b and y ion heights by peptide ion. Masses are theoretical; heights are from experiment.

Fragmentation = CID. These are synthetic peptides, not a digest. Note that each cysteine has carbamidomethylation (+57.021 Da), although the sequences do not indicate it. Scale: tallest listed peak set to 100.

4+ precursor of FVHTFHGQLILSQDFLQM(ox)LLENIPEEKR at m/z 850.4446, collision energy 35
303.214 / 2 = y2+,
329.680 / 2 = y5++,
356.519 / 1 = b9+++,
384.203 / 3 = b3+,
385.193 / 2 = b6++,
413.703 / 1 = b7++,
432.257 / 2 = y3+,
460.919 / 1 = b12+++,
463.247 / 2 = y11+++,
477.733 / 25 = b8++,
485.251 / 3 = b4+,
534.275 / 51 = b9++,
543.627 / 1 = y13+++,
564.306 / 2 = y9++,
590.817 / 27 = b10++,
590.970 / 29 = b15+++,
620.848 / 2 = y10++,
630.992 / 1 = y15+++,
632.319 / 2 = b5+,
647.359 / 33 = b11++,
658.352 / 15 = y5+,
673.679 / 3 = y16+++,
690.875 / 7 = b12++,
694.366 / 2 = y11++,
702.689 / 4 = y17+++,
720.363 / 2 = b18+++,
740.384 / 7 = y18+++,
754.904 / 6 = b13++,
758.395 / 7 = y12++,
769.378 / 5 = b6+,
771.436 / 3 = y6+,
778.079 / 2 = y19+++,
795.752 / 3 = b20+++,
812.418 / 12 = b14++,
814.937 / 9 = y13++,
815.773 / 8 = y20+++,
826.399 / 2 = b7+,
838.767 / 3 = b21+++,
877.467 / 3 = y22+++,
885.479 / 6 = y7+,
888.472 / 20 = y14++,
914.476 / 5 = b23+++,
923.153 / 3 = y23+++,
942.494 / 5 = b16++,
945.985 / 35 = y15++,
946.826 / 14 = b24+++,
954.458 / 5 = b8+,
972.176 / 2 = y24+++,
989.841 / 2 = b25+++,
1005.858 / 21 = y25+++,
1006.523 / 6 = b17++,
1010.014 / 27 = y16++,
1014.521 / 5 = y8+,
1032.855 / 1 = b26+++,
1051.545 / 40 = y26+++,
1053.530 / 96 = y17++,
1067.542 / 11 = b9+,
1080.041 / 4 = b18++,
1084.568 / 2 = y27+++,
1110.073 / 100 = y18++,
1127.605 / 4 = y9+,
1136.583 / 4 = b19++,
1166.615 / 29 = y19++,
1180.626 / 10 = b10+,
1193.125 / 2 = b20++,
1223.156 / 11 = y20++,
1240.690 / 1 = y10+,
1257.646 / 2 = b21++,
1293.710 / 2 = b11+,
1314.668 / 3 = b22++,
1315.697 / 6 = y22++,
1371.210 / 5 = b23++

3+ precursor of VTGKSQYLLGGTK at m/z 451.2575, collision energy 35
201.123 / 14 = b2+,
238.147 / 2 = y5++,
294.689 / 2 = y6++,
305.182 / 1 = y3+,
362.203 / 17 = y4+,
376.221 / 1 = y7++,
382.701 / 5 = b7++,
439.243 / 8 = b8++,
440.250 / 6 = y8++,
475.287 / 25 = y5+,
495.785 / 4 = b9++,
547.814 / 1 = y10++,
576.325 / 87 = y11++,
588.372 / 8 = y6+,
601.330 / 2 = b6+,
626.848 / 100 = y12++,
751.435 / 2 = y7+,
764.394 / 7 = b7+,
877.478 / 3 = b8+,
966.525 / 1 = y9+

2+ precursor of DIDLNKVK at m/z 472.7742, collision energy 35
147.113 / 3 = y1+,
229.118 / 23 = b2+,
246.181 / 9 = y2+,
344.145 / 19 = b3+,
358.719 / 2 = y6++,
415.261 / 7 = y7++,
457.229 / 8 = b4+,
488.319 / 26 = y4+,
601.403 / 17 = y5+,
699.367 / 7 = b6+,
716.430 / 100 = y6+,
798.436 / 7 = b7+

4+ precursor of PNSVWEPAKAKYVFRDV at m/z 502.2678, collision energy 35
212.103 / 5 = b2+,
299.135 / 5 = b3+,
318.179 / 1 = y5++,
389.214 / 2 = y3+,
398.203 / 7 = b4+,
399.564 / 6 = y10+++,
399.711 / 4 = y6++,
403.552 / 3 = b11+++,
431.915 / 79 = y11+++,
457.907 / 4 = b12+++,
463.758 / 6 = y7++,
474.930 / 3 = y12+++,
490.930 / 5 = b13+++,
536.283 / 20 = y4+,
536.956 / 26 = y13+++,
540.777 / 2 = b10++,
563.324 / 3 = y9++,
569.979 / 9 = y14+++,
584.283 / 9 = b5+,
591.986 / 2 = b15+++,
598.843 / 22 = y10++,
604.825 / 7 = b11++,
630.328 / 11 = b16+++,
635.351 / 10 = y5+,
637.004 / 29 = y16+++,
647.369 / 100 = y11++,
686.356 / 2 = b12++,
711.891 / 10 = y12++,
713.325 / 9 = b6+,
798.414 / 5 = y6+,
804.930 / 19 = y13++,
854.464 / 2 = y14++,
887.475 / 2 = b15++,
997.547 / 1 = y8+

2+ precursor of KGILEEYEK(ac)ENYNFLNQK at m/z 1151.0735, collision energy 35
389.214 / 28 = y3+,
412.292 / 11 = b4+,
502.298 / 31 = y4+,
541.334 / 22 = b5+,
585.283 / 1 = y9++,
631.319 / 2 = b10++,
649.367 / 38 = y5+,
670.377 / 30 = b6+,
688.341 / 4 = b11++,
763.410 / 56 = y6+,
769.872 / 3 = b12++,
816.389 / 11 = y12++,
826.894 / 7 = b13++,
833.440 / 38 = b7+,
900.428 / 35 = b14++,
926.473 / 51 = y7+,
945.431 / 6 = y14++,
956.970 / 9 = b15++,
962.483 / 65 = b8+,
1001.973 / 3 = y15++,
1013.991 / 7 = b16++,
1040.516 / 100 = y8+,
1058.515 / 4 = y16++,
1078.021 / 55 = b17++,
1087.026 / 24 = y17++,
1132.589 / 63 = b9+,
1169.559 / 70 = y9+,
1261.631 / 85 = b10+,
1339.664 / 94 = y10+,
1375.674 / 34 = b11+,
1468.707 / 64 = y11+,
1538.737 / 52 = b12+,
1631.770 / 63 = y12+,
1652.780 / 36 = b13+,
1760.813 / 35 = y13+,
1799.849 / 42 = b14+,
1889.855 / 15 = y14+,
1912.933 / 40 = b15+

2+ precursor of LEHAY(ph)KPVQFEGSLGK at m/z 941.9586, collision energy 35
317.218 / 5 = y3+,
380.193 / 15 = b3+,
404.250 / 2 = y4+,
433.224 / 2 = y8++,
451.230 / 12 = b4+,
461.272 / 18 = y5+,
482.759 / 2 = y9++,
509.742 / 2 = b8++,
531.285 / 2 = y10++,
590.314 / 10 = y6+,
595.332 / 1 = y11++,
647.305 / 3 = b10++,
694.260 / 33 = b5+,
711.826 / 5 = b11++,
716.847 / 1 = y12++,
737.383 / 25 = y7+,
740.337 / 2 = b12++,
752.366 / 7 = y13++,
783.853 / 9 = b13++,
820.895 / 100 = y14++,
822.355 / 52 = b6+,
840.395 / 19 = b14++,
865.441 / 23 = y8+,
868.906 / 22 = b15++,
885.417 / 12 = y15++,
919.407 / 18 = b7+,
964.510 / 4 = y9+,
1018.476 / 42 = b8+,
1061.563 / 100 = y10+,
1146.534 / 27 = b9+,
1189.658 / 32 = y11+,
1293.603 / 9 = b10+,
1422.645 / 25 = b11+,
1432.687 / 19 = y12+,
1479.667 / 4 = b12+,
1503.724 / 21 = y13+,
1566.699 / 3 = b13+,
1679.783 / 3 = b14+,
1736.804 / 3 = b15+

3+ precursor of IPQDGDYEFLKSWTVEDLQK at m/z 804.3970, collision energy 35
388.255 / 19 = y3+,
416.724 / 5 = y7++,
454.230 / 10 = b4+,
503.282 / 24 = y4+,
509.764 / 14 = y8++,
511.251 / 5 = b5+,
617.327 / 43 = y10++,
626.278 / 19 = b6+,
632.325 / 38 = y5+,
653.819 / 14 = b11++,
673.869 / 14 = y11++,
697.335 / 14 = b12++,
731.393 / 67 = y6+,
747.404 / 57 = y12++,
789.341 / 5 = b7+,
790.375 / 19 = b13++,
811.925 / 10 = y13++,
832.441 / 76 = y7+,
840.899 / 5 = b14++,
890.433 / 5 = b15++,
893.457 / 62 = y14++,
918.384 / 19 = b8+,
950.970 / 10 = y15++,
954.954 / 24 = b16++,
979.481 / 76 = y16++,
1012.468 / 43 = b17++,
1018.520 / 57 = y8+,
1036.994 / 38 = y17++,
1065.452 / 33 = b9+,
1101.023 / 71 = y18++,
1105.552 / 100 = y9+,
1133.039 / 10 = b19++,
1149.550 / 48 = y19++,
1178.536 / 52 = b10+,
1233.647 / 29 = y10+,
1306.631 / 19 = b11+

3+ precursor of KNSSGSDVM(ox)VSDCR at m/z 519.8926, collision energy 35
175.119 / 2 = y1+,
209.108 / 1 = b4++,
243.145 / 1 = b2+,
269.108 / 3 = y4++,
318.642 / 15 = y5++,
330.177 / 1 = b3+,
335.150 / 17 = y2+,
338.648 / 2 = b7++,
388.183 / 13 = b8++,
392.160 / 61 = y6++,
417.209 / 3 = b4+,
441.694 / 17 = y7++,
450.177 / 26 = y3+,
461.700 / 45 = b9++,
474.231 / 3 = b5+,
499.208 / 37 = y8++,
511.235 / 55 = b10++,
537.209 / 100 = y4+,
542.724 / 1 = y9++,
554.751 / 11 = b11++,
561.263 / 2 = b6+,
571.234 / 4 = y10++,
612.264 / 12 = b12++,
614.750 / 2 = y11++,
636.277 / 70 = y5+,
658.266 / 3 = y12++,
676.290 / 25 = b7+,
692.279 / 4 = b13++,
715.288 / 6 = y13++,
775.358 / 38 = b8+,
783.312 / 25 = y6+,
882.381 / 2 = y7+,
922.393 / 14 = b9+,
1021.462 / 1 = b10+

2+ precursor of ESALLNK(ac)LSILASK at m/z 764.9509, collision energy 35
217.082 / 2 = b2+,
234.145 / 15 = y2+,
288.119 / 2 = b3+,
305.182 / 28 = y3+,
366.237 / 5 = y7++,
399.721 / 17 = b7++,
401.203 / 5 = b4+,
418.266 / 41 = y4+,
451.289 / 3 = y8++,
456.263 / 14 = b8++,
499.779 / 18 = b9++,
508.311 / 8 = y9++,
514.287 / 12 = b5+,
531.350 / 29 = y5+,
556.322 / 44 = b10++,
564.853 / 9 = y10++,
612.864 / 22 = b11++,
618.382 / 95 = y6+,
621.395 / 28 = y11++,
628.330 / 18 = b6+,
648.382 / 21 = b12++,
656.914 / 73 = y12++,
691.898 / 45 = b13++,
700.430 / 100 = y13++,
731.466 / 93 = y7+,
798.436 / 16 = b7+,
901.572 / 9 = y8+,
911.520 / 56 = b8+,
998.552 / 43 = b9+,
1015.615 / 10 = y9+,
1111.636 / 31 = b10+,
1128.699 / 5 = y10+,
1224.720 / 13 = b11+,
1241.783 / 8 = y11+,
1295.757 / 18 = b12+,
1382.789 / 49 = b13+,
1399.852 / 12 = y13+